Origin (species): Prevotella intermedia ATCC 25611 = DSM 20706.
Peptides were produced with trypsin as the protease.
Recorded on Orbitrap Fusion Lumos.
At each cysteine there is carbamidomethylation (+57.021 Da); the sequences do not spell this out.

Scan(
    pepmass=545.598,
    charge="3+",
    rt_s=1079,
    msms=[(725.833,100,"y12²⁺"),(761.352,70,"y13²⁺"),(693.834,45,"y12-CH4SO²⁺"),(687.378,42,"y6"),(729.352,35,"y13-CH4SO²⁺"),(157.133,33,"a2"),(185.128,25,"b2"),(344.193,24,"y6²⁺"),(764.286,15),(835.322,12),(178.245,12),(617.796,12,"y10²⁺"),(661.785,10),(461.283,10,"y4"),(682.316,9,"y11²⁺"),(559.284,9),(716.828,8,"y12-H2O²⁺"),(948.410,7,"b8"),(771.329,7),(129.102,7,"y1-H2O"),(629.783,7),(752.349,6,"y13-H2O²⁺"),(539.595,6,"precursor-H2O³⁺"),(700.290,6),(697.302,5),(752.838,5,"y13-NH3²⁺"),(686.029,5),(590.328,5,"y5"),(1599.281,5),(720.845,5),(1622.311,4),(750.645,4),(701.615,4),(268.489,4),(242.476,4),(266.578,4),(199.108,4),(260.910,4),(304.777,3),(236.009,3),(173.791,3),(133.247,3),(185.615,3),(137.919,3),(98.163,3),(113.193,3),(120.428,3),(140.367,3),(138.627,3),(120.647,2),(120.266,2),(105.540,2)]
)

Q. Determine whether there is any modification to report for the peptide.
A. Yes; oxidation on M5.

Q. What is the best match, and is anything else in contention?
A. IASEM[Oxidation]REDPETGRK
Certainty: high

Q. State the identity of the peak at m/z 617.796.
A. m/z 617.796 represents y10²⁺, namely the last 10 residues (MREDPETGRK), charge 2+.